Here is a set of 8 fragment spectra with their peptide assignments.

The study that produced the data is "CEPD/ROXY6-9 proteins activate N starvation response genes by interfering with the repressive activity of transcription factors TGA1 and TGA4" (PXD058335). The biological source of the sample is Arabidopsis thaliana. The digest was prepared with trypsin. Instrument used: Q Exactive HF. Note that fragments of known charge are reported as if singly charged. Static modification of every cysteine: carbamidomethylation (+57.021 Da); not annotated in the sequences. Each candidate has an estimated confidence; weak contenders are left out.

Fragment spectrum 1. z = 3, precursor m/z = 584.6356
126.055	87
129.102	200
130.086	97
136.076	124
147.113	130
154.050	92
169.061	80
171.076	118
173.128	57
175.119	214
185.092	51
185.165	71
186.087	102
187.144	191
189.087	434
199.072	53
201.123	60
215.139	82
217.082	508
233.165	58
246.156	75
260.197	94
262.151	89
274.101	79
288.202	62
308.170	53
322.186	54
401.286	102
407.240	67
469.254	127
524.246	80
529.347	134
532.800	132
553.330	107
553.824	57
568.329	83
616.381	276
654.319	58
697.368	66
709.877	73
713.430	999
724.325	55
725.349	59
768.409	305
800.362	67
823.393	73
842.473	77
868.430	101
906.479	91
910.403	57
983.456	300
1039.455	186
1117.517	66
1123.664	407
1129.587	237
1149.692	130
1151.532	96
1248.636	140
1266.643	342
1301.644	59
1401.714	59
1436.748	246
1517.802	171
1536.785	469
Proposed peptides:
* SEVGIHGTEEPSQLLR (secure)
Fragment assignments:
126.055	87	?
129.102	200	?
130.086	97	?
136.076	124	?
147.113	130	?
154.050	92	?
169.061	80	?
171.076	118	?
173.128	57	?
175.119	214	y1
185.092	51	int. PS
185.165	71	?
186.087	102	?
187.144	191	?
189.087	434	a2
199.072	53	b2-H2O
201.123	60	?
215.139	82	?
217.082	508	b2
233.165	58	?
246.156	75	?
260.197	94	?
262.151	89	?
274.101	79	?
288.202	62	y2
308.170	53	int. GIH
322.186	54	?
401.286	102	y3
407.240	67	int. VGIH
469.254	127	?
524.246	80	?
529.347	134	y4
532.800	132	?
553.330	107	?
553.824	57	?
568.329	83	?
616.381	276	y5
654.319	58	?
697.368	66	?
709.877	73	y13-H2O^2
713.430	999	y6
724.325	55	?
725.349	59	?
768.409	305	y14^2
800.362	67	?
823.393	73	?
842.473	77	y7
868.430	101	?
906.479	91	?
910.403	57	?
983.456	300	?
1039.455	186	b10
1117.517	66	?
1123.664	407	?
1129.587	237	y10
1149.692	130	?
1151.532	96	?
1248.636	140	y11-H2O
1266.643	342	y11
1301.644	59	?
1401.714	59	?
1436.748	246	y13
1517.802	171	y14-H2O
1536.785	469	?

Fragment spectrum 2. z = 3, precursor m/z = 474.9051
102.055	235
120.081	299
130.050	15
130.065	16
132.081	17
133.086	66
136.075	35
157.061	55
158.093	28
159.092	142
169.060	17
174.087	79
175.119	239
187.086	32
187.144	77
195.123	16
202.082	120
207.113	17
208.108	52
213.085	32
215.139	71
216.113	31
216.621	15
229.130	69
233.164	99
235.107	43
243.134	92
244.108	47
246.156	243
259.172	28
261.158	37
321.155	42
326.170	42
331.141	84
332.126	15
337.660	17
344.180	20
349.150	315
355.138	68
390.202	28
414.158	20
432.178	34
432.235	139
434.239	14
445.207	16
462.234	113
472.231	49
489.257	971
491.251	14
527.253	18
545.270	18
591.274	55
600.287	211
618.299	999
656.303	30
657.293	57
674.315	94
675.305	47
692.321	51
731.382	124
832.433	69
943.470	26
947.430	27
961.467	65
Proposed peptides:
* NSFIETLEGWAR (secure)
Fragment assignments:
102.055	235	imm E
120.081	299	imm F
130.050	15	?
130.065	16	?
132.081	17	?
133.086	66	?
136.075	35	?
157.061	55	?
158.093	28	y1-NH3
159.092	142	imm W
169.060	17	?
174.087	79	a2
175.119	239	y1
187.086	32	?
187.144	77	int. TL-CO
195.123	16	?
202.082	120	b2
207.113	17	int. SF-CO
208.108	52	y3-NH3^2
213.085	32	?
215.139	71	int. TL
216.113	31	int. GW-CO
216.621	15	y3^2
229.130	69	y2-NH3
233.164	99	int. FI-CO
235.107	43	int. SF
243.134	92	int. IE
244.108	47	int. GW
246.156	243	y2
259.172	28	?
261.158	37	int. FI
321.155	42	a3
326.170	42	int. IET-H2O
331.141	84	b3-H2O
332.126	15	b3-NH3
337.660	17	?
344.180	20	int. IET
349.150	315	b3
355.138	68	?
390.202	28	int. FIE
414.158	20	?
432.178	34	?
432.235	139	y3
434.239	14	a4
445.207	16	b4-NH3
462.234	113	b4
472.231	49	y4-NH3
489.257	971	y4
491.251	14	int. FIET
527.253	18	?
545.270	18	?
591.274	55	b5
600.287	211	y5-H2O
618.299	999	y5
656.303	30	?
657.293	57	?
674.315	94	b6-H2O
675.305	47	?
692.321	51	b6
731.382	124	y6
832.433	69	y7
943.470	26	y8-H2O
947.430	27	?
961.467	65	y8

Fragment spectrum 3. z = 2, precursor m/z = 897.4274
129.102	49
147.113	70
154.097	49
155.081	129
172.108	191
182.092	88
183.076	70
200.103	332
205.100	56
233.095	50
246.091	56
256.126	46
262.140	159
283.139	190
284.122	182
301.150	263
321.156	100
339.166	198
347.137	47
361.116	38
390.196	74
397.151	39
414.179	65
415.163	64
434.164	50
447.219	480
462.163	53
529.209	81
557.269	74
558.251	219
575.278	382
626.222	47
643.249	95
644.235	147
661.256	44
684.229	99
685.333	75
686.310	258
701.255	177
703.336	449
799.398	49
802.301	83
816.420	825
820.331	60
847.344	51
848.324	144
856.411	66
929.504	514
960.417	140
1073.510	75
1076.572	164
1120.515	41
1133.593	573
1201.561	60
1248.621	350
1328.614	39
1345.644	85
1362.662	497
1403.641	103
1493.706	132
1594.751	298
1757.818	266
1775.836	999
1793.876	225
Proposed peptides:
* QATMNDGFILQQGQDK (secure)
Fragment assignments:
129.102	49	y1-H2O
147.113	70	y1
154.097	49	?
155.081	129	?
172.108	191	a2
182.092	88	b2-H2O
183.076	70	b2-NH3
200.103	332	b2
205.100	56	int. TM-CO
233.095	50	int. TM
246.091	56	int. MN
256.126	46	?
262.140	159	y2
283.139	190	b3-H2O
284.122	182	b3-NH3
301.150	263	b3
321.156	100	?
339.166	198	?
347.137	47	int. TMN
361.116	38	int. MND
390.196	74	y3
397.151	39	?
414.179	65	b4-H2O
415.163	64	b4-NH3
434.164	50	int. NDGF
447.219	480	y4
462.163	53	int. TMND
529.209	81	b5-NH3
557.269	74	y5-H2O
558.251	219	y5-NH3
575.278	382	y5
626.222	47	?
643.249	95	b6-H2O
644.235	147	b6-NH3
661.256	44	b6
684.229	99	?
685.333	75	?
686.310	258	y6-NH3
701.255	177	b7-NH3
703.336	449	y6
799.398	49	y7-NH3
802.301	83	?
816.420	825	y7
820.331	60	?
847.344	51	b8-H2O
848.324	144	b8-NH3
856.411	66	?
929.504	514	y8
960.417	140	b9-H2O
1073.510	75	b10-H2O
1076.572	164	y9
1120.515	41	?
1133.593	573	y10
1201.561	60	b11-H2O
1248.621	350	y11
1328.614	39	?
1345.644	85	y12-NH3
1362.662	497	y12
1403.641	103	?
1493.706	132	y13
1594.751	298	y14
1757.818	266	?
1775.836	999	?
1793.876	225	?

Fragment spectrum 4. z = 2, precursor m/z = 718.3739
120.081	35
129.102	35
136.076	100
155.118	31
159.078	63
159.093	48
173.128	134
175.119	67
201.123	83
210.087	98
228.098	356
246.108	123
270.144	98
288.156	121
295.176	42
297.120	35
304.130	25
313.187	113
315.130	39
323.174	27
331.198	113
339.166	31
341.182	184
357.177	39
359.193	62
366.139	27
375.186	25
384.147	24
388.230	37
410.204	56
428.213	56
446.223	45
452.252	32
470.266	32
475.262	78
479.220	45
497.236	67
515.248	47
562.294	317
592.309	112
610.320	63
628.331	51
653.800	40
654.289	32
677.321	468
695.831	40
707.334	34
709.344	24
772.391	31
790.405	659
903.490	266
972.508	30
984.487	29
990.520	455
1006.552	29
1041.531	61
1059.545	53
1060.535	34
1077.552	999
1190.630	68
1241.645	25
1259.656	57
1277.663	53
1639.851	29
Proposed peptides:
* ASSISSLLDSSVNR (secure)
Fragment assignments:
120.081	35	?
129.102	35	?
136.076	100	?
155.118	31	?
159.078	63	b2
159.093	48	?
173.128	134	int. SI-CO
175.119	67	y1
201.123	83	int. SI
210.087	98	?
228.098	356	b3-H2O
246.108	123	b3
270.144	98	int. SSI-H2O
288.156	121	int. SSI
295.176	42	?
297.120	35	?
304.130	25	?
313.187	113	?
315.130	39	?
323.174	27	?
331.198	113	a4
339.166	31	?
341.182	184	b4-H2O
357.177	39	?
359.193	62	b4
366.139	27	?
375.186	25	int. SSIS
384.147	24	?
388.230	37	y3
410.204	56	?
428.213	56	b5-H2O
446.223	45	b5
452.252	32	y8^2
470.266	32	?
475.262	78	y4
479.220	45	?
497.236	67	?
515.248	47	b6-H2O
562.294	317	y5
592.309	112	?
610.320	63	?
628.331	51	b7-H2O
653.800	40	?
654.289	32	?
677.321	468	y6
695.831	40	?
707.334	34	?
709.344	24	?
772.391	31	y7-H2O
790.405	659	y7
903.490	266	y8
972.508	30	y9-H2O
984.487	29	?
990.520	455	y9
1006.552	29	?
1041.531	61	?
1059.545	53	y10-H2O
1060.535	34	y10-NH3
1077.552	999	y10
1190.630	68	y11
1241.645	25	?
1259.656	57	y12-H2O
1277.663	53	y12
1639.851	29	?

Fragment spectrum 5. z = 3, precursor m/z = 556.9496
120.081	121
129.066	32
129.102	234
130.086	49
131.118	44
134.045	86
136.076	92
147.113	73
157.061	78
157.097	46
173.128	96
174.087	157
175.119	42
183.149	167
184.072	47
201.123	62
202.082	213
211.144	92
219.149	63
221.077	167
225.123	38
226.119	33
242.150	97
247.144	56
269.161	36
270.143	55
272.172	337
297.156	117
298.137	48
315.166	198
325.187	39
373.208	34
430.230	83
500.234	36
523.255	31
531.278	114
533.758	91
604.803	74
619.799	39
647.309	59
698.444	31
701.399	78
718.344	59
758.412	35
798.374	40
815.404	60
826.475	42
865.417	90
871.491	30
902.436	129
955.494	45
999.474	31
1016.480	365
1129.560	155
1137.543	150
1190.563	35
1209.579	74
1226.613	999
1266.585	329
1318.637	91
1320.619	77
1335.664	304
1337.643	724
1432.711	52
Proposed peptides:
* NSLQPLNSFHTGPEK (secure)
Fragment assignments:
120.081	121	imm F
129.066	32	?
129.102	234	y1-H2O
130.086	49	y1-NH3
131.118	44	?
134.045	86	?
136.076	92	?
147.113	73	y1
157.061	78	?
157.097	46	?
173.128	96	int. SL-CO
174.087	157	a2
175.119	42	?
183.149	167	int. PL-CO
184.072	47	b2-H2O
201.123	62	int. SL
202.082	213	b2
211.144	92	int. PL
219.149	63	?
221.077	167	?
225.123	38	?
226.119	33	int. QP
242.150	97	int. LQ
247.144	56	?
269.161	36	?
270.143	55	?
272.172	337	?
297.156	117	b3-H2O
298.137	48	b3-NH3
315.166	198	b3
325.187	39	int. PLN
373.208	34	y3
430.230	83	y4
500.234	36	y9-NH3^2
523.255	31	b5-NH3
531.278	114	y5
533.758	91	?
604.803	74	y11-H2O^2
619.799	39	?
647.309	59	?
698.444	31	?
701.399	78	?
718.344	59	?
758.412	35	?
798.374	40	y7-NH3
815.404	60	y7
826.475	42	?
865.417	90	?
871.491	30	?
902.436	129	y8
955.494	45	?
999.474	31	?
1016.480	365	y9
1129.560	155	y10
1137.543	150	?
1190.563	35	?
1209.579	74	y11-NH3
1226.613	999	y11
1266.585	329	?
1318.637	91	?
1320.619	77	?
1335.664	304	?
1337.643	724	y12-NH3
1432.711	52	?

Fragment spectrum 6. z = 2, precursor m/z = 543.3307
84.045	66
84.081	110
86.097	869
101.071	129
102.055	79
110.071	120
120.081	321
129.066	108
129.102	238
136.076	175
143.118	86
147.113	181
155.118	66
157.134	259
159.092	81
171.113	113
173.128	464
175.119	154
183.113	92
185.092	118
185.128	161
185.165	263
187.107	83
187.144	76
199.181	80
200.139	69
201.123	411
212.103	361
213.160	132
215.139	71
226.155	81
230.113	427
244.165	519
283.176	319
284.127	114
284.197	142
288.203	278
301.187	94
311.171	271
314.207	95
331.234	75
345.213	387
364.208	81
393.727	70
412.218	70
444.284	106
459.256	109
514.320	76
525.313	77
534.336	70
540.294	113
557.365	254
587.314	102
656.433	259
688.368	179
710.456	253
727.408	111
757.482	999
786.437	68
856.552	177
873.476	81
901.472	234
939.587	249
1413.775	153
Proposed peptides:
* GATVTVLVTPK (secure)
Fragment assignments:
84.045	66	?
84.081	110	imm K-NH3
86.097	869	imm L/I
101.071	129	a2
102.055	79	?
110.071	120	?
120.081	321	?
129.066	108	b2
129.102	238	y1-H2O
136.076	175	?
143.118	86	?
147.113	181	y1
155.118	66	?
157.134	259	?
159.092	81	?
171.113	113	?
173.128	464	int. TV-CO
175.119	154	?
183.113	92	int. TV-H2O
185.092	118	?
185.128	161	?
185.165	263	int. VL-CO
187.107	83	?
187.144	76	?
199.181	80	?
200.139	69	?
201.123	411	int. TV
212.103	361	b3-H2O
213.160	132	int. VL
215.139	71	?
226.155	81	y2-H2O
230.113	427	b3
244.165	519	y2
283.176	319	?
284.127	114	?
284.197	142	?
288.203	278	?
301.187	94	?
311.171	271	b4-H2O
314.207	95	int. TVL
331.234	75	?
345.213	387	y3
364.208	81	?
393.727	70	?
412.218	70	b5-H2O
444.284	106	y4
459.256	109	?
514.320	76	?
525.313	77	?
534.336	70	?
540.294	113	?
557.365	254	y5
587.314	102	?
656.433	259	y6
688.368	179	?
710.456	253	?
727.408	111	?
757.482	999	y7
786.437	68	?
856.552	177	y8
873.476	81	?
901.472	234	?
939.587	249	y9-H2O
1413.775	153	?

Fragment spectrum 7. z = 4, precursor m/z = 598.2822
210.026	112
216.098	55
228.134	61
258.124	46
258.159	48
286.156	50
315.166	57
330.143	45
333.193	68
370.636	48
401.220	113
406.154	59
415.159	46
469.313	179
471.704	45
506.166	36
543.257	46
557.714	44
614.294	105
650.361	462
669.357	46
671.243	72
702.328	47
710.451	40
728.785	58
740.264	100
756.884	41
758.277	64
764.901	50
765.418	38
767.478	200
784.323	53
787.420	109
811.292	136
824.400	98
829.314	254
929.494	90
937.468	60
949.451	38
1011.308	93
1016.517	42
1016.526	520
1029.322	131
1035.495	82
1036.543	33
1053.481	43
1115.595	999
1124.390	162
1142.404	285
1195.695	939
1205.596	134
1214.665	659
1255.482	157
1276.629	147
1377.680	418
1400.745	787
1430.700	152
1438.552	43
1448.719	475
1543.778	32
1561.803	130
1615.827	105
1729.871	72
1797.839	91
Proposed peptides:
* M[Oxidation]HAEDASALATAAVSHSEYVWK (probable)
Fragment assignments:
210.026	112	?
216.098	55	?
228.134	61	?
258.124	46	?
258.159	48	?
286.156	50	?
315.166	57	int. ATAA
330.143	45	?
333.193	68	y2
370.636	48	b7-H2O^2
401.220	113	?
406.154	59	b8-H2O^2
415.159	46	b8^2
469.313	179	?
471.704	45	b9^2
506.166	36	?
543.257	46	?
557.714	44	?
614.294	105	?
650.361	462	?
669.357	46	?
671.243	72	b6
702.328	47	?
710.451	40	?
728.785	58	?
740.264	100	b7-H2O
756.884	41	?
758.277	64	b7
764.901	50	?
765.418	38	?
767.478	200	?
784.323	53	?
787.420	109	?
811.292	136	?
824.400	98	?
829.314	254	b8
929.494	90	?
937.468	60	?
949.451	38	?
1011.308	93	?
1016.517	42	?
1016.526	520	?
1029.322	131	?
1035.495	82	y8
1036.543	33	?
1053.481	43	?
1115.595	999	?
1124.390	162	?
1142.404	285	?
1195.695	939	?
1205.596	134	y10
1214.665	659	?
1255.482	157	?
1276.629	147	y11
1377.680	418	y12
1400.745	787	?
1430.700	152	y13-H2O
1438.552	43	?
1448.719	475	y13
1543.778	32	y14-H2O
1561.803	130	y14
1615.827	105	?
1729.871	72	?
1797.839	91	?

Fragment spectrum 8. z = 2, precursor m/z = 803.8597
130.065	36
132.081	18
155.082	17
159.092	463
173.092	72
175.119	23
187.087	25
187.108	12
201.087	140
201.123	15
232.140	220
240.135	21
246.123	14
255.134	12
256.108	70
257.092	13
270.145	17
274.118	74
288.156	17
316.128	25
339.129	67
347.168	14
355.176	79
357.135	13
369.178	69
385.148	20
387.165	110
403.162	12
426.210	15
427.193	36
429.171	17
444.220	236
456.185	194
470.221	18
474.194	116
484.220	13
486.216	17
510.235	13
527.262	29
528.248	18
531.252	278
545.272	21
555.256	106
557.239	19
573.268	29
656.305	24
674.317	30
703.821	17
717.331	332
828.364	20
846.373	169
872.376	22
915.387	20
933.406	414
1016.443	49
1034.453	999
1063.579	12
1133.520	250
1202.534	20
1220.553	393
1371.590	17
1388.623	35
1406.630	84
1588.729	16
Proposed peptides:
* AEWSVTSEWSPDGR (secure)
Fragment assignments:
130.065	36	?
132.081	18	?
155.082	17	?
159.092	463	imm W
173.092	72	a2
175.119	23	y1
187.087	25	?
187.108	12	int. SV
201.087	140	b2
201.123	15	int. VT
232.140	220	y2
240.135	21	?
246.123	14	int. WS-CO
255.134	12	?
256.108	70	int. WS-H2O
257.092	13	?
270.145	17	int. SVT-H2O
274.118	74	int. WS
288.156	17	int. SVT
316.128	25	int. EW
339.129	67	?
347.168	14	y3
355.176	79	?
357.135	13	?
369.178	69	?
385.148	20	int. EWS-H2O
387.165	110	b3
403.162	12	int. EWS
426.210	15	y4-H2O
427.193	36	y4-NH3
429.171	17	?
444.220	236	y4
456.185	194	b4-H2O
470.221	18	?
474.194	116	b4
484.220	13	?
486.216	17	?
510.235	13	?
527.262	29	?
528.248	18	?
531.252	278	y5
545.272	21	a5
555.256	106	b5-H2O
557.239	19	?
573.268	29	b5
656.305	24	b6-H2O
674.317	30	b6
703.821	17	y12^2
717.331	332	y6
828.364	20	y7-H2O
846.373	169	y7
872.376	22	b8-H2O
915.387	20	y8-H2O
933.406	414	y8
1016.443	49	y9-H2O
1034.453	999	y9
1063.579	12	?
1133.520	250	y10
1202.534	20	y11-H2O
1220.553	393	y11
1371.590	17	?
1388.623	35	y12-H2O
1406.630	84	y12
1588.729	16	?